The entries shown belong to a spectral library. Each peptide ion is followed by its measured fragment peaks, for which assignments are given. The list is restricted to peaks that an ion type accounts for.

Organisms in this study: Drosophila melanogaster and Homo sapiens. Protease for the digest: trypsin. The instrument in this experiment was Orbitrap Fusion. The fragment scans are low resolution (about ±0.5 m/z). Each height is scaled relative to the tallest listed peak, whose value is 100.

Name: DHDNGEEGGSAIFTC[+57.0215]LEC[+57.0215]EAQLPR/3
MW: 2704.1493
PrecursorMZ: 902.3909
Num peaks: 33
120.09 30 imm F
175.10 22 y1
272.11 100 y2
385.23 55 y3
386.19 12 y3 isotope
482.10 8 b4
513.24 25 y4
514.21 9 y4 isotope
522.13 6 b5-NH3
584.24 33 y5
585.25 10 y5 isotope
651.14 8 b6-NH3
668.14 15 b6
695.26 6 y6-H2O
713.32 20 y6
714.33 7 y6 isotope
797.16 15 b7
873.39 41 y7
874.33 17 y7 isotope
894.25 7 b9-NH3
911.19 7 b9
980.27 12 b10-H2O
998.16 10 b10
1002.32 41 y8
1003.33 22 y8 isotope
1051.29 17 b11-H2O
1069.25 37 b11
1070.28 17 b11 isotope
1115.47 18 y9
1116.35 12 y9 isotope
1182.38 31 b12
1183.33 13 b12 isotope
1275.40 6 y10
Confidence: 99%

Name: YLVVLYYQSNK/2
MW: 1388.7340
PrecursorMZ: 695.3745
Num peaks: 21
129.09 40 y1-H2O
147.04 14 y1
249.14 87 a2
261.07 12 y2
277.15 100 b2
348.13 23 y3 or a3
376.15 36 b3
377.10 9 b3 isotope
459.17 12 y4-NH3
475.23 14 b4
476.20 15 y4
639.19 34 y5
640.27 10 y5 isotope
802.28 41 y6
803.25 13 y6 isotope
915.36 51 y7
916.31 18 y7 isotope
1014.41 47 y8
1015.40 18 y8 isotope
1113.49 33 y9
1114.44 18 y9 isotope
Confidence: 99%

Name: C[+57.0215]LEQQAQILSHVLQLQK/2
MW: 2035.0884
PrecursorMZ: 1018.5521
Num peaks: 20
129.02 53 y1-H2O
246.07 86 a2
257.13 33 y2-H2O
274.07 65 b2
371.05 26 y3-NH3
388.19 53 y3
403.11 82 b3
499.14 27 y4-NH3
516.25 41 y4
629.25 45 y5
659.21 28 b5
713.17 29 b6-NH3
728.21 30 y6
753.47 31 y13^2
865.37 45 y7
952.32 48 y8
971.22 31 b8
1009.86 100 p-H2O^2
1065.39 63 y9
1178.51 25 y10
Confidence: 99%